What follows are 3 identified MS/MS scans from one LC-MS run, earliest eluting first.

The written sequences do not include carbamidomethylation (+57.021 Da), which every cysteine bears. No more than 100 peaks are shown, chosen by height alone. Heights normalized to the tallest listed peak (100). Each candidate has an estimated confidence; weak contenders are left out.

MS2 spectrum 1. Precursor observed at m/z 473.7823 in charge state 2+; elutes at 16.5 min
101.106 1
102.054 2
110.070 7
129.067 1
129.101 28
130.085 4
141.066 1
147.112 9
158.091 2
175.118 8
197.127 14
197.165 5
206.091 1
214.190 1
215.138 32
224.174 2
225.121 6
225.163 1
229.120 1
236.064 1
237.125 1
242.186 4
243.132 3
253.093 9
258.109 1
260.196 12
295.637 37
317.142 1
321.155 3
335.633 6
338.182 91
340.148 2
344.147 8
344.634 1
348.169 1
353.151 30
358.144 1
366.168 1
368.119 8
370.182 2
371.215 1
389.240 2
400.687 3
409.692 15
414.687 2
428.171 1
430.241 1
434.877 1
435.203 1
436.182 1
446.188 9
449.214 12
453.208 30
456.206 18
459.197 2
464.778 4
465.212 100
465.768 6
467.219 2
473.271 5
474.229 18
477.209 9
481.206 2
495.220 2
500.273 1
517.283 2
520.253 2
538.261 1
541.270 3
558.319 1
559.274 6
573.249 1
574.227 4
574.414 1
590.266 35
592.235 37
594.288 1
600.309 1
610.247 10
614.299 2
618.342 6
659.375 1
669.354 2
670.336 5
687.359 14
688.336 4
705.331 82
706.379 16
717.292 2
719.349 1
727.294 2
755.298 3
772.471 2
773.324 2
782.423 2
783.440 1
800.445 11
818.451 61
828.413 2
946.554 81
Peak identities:
147.112: y1
260.196: y2
389.240: y3
618.342: y5
818.451: y7
242.186: b2
558.319: b5
687.359: b6
800.445: b7
129.101: y1-H2O
130.085: y1-NH3
500.273: y4-NH3
688.336: y6-NH3
224.174: b2-H2O
225.163: b2-NH3
669.354: b6-H2O
670.336: b6-NH3
782.423: b7-H2O
101.106: a1
214.190: a2
464.778: p-H2O^2
946.554: p
102.054: E immonium
Proposed sequence: KLSTQEIK, very likely, 90%
Intensity explained: 26%; Bond coverage: 6 of 7; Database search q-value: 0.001; From protein: Cytochrome c oxidase subunit 4 (COX4, Q9VIQ8); Order not fixed by the main ion series: T4-Q5
Likely co-fragmented peptide: ELDHDYR, charge 2, m/z 474.21; its peaks: y1 175.118, b2 243.132, y2 338.182, y3 453.208, b4 495.220, y4 590.266, b5 610.247

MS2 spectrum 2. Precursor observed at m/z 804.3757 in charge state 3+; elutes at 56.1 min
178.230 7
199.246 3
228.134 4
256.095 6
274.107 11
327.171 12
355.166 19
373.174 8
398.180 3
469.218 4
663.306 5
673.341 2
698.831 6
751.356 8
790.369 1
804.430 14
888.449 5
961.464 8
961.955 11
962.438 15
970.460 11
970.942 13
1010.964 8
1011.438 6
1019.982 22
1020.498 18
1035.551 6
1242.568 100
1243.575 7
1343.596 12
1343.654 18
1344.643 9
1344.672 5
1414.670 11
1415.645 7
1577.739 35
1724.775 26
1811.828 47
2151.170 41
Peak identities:
751.356: y5
1242.568: y9
1343.596: y10
1414.670: y11
1577.739: y12
1724.775: y13
1811.828: y14
970.460: y15^2
1019.982: y16^2
274.107: b3
373.174: b4
663.306: y10-H2O^2
698.831: y11-H2O^2
1010.964: y16-H2O^2
256.095: b3-H2O
355.166: b4-H2O
228.134: internal-VQ
1243.575: y9 M+1
Proposed sequence: ADSVVQSFYATPEQHNEFWR, very likely, 90%
Intensity explained: 62%; Bond coverage: 10 of 19; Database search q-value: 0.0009; From protein: Glutathione S transferase O3 (GstO3, Q9VSL2); Order not fixed by the main ion series: A1-S3, P12-H15, N16-R20

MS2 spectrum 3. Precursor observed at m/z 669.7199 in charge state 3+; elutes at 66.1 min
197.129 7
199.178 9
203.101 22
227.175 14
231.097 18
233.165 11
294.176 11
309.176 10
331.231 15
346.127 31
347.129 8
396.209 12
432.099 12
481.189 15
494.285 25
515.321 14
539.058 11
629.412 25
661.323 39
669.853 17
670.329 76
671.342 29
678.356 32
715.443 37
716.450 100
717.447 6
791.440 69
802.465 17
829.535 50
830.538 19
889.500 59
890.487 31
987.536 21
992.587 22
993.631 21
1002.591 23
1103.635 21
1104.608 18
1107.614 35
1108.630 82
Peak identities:
331.231: y3
802.465: y7
889.500: y8
1002.591: y9
1103.635: y10
678.356: b7
791.440: b8
494.285: b10-H2O^2
Proposed sequence: EHALAVGLLTLSTQEILAK, very likely, 90%
Intensity explained: 24%; Bond coverage: 7 of 18; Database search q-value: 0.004; From protein: Malignant T-cell-amplified sequence 1 homolog (MCTS1, Q9W445); Order not fixed by the main ion series: E1-G7, T13-I16, L17-K19

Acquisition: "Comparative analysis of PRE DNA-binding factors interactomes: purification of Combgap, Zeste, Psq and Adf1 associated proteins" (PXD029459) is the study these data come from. The sample was taken from Drosophila melanogaster. Experimental condition: strain: S2 cells; material: nuclear extract; extract: immunoprecipitation eluate. The peptides result from digestion with trypsin. These spectra were measured on Orbitrap Fusion Lumos.